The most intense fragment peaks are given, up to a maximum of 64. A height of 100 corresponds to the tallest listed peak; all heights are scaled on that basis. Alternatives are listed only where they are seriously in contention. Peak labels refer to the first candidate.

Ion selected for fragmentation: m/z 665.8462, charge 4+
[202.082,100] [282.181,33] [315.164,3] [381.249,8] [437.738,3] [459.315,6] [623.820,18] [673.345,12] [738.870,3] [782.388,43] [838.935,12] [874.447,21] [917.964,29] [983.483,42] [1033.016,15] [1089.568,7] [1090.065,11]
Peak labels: 459.315 is y3 +RRK; 874.447 is y6 +HYD; 437.738 is y6^2; 623.820 is y10^2; 673.345 is y11^2 +V; 738.870 is y12^2 +M; 782.388 is y13^2 +S; 838.935 is y14^2 +I; 917.964 is y16^2 +SA; 983.483 is y17^2 +M; 1033.016 is y18^2 +V; 1089.568 is y19^2 +L; 202.082 is b2 +SN; 315.164 is b3 +I; 282.181 is int(IPA); 381.249 is int(PALV); 1090.065 is y19^2+i
Candidates, best first:
- SNIPALVMSAISMVGVTDHYDRRK, 0.50
- SNIPAIVMSAISMVGVTDHYDRRK, 0.50
Measured neutral mass: 2659.356 Da

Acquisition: Taxon: Pseudomonas putida KT2440. Experimental condition: strain: PaW85 (KT2440 isogenic); material: whole cells; genotype: wild type; medium: M9 glucose + casamino acids; time: mid-log phase. Digestion enzyme: trypsin. The experiment used LTQ Orbitrap XL as its mass spectrometer.